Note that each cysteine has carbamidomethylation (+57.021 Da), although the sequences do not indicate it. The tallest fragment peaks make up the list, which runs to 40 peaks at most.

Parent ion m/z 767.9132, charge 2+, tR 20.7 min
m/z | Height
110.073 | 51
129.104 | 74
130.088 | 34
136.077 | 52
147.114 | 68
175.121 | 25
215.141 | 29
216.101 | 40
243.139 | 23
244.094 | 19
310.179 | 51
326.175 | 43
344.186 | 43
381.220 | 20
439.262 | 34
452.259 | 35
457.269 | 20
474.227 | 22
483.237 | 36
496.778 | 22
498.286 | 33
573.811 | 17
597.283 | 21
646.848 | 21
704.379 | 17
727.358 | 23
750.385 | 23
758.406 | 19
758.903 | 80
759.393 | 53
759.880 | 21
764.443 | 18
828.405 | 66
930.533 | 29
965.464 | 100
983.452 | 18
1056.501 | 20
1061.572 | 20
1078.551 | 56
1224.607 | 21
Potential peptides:
#1 ELTILHTNDVHSR - 99%
Modified residues: none
Chemical formula: C65H107N21O22
Theoretical neutral mass: 1533.7900 Da
Precursor mass error: +14.3 ppm
Bond coverage: 8 of 12
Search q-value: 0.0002
Peak assignments: 110.073 -> imm. H | 175.121 -> y1 | 215.141 -> a2 | 216.101 -> TN internal | 243.139 -> b2 | 326.175 -> b3-H2O | 344.186 -> b3 | 439.262 -> b4-H2O | 457.269 -> b4 | 474.227 -> y8-H2O++ | 483.237 -> y8++ | 498.286 -> y4 | 646.848 -> y11++ | 727.358 -> y6 | 758.903 -> p-H2O++ | 759.393 -> p-NH3++ | 828.405 -> y7 | 965.464 -> y8 | 1078.551 -> y9

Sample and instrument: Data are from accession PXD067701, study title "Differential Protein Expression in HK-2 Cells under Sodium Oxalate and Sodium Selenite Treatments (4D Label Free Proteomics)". Species sampled: Homo sapiens. Proteolysis was carried out with trypsin. MS instrument: Q Exactive | fragmentation: HCD.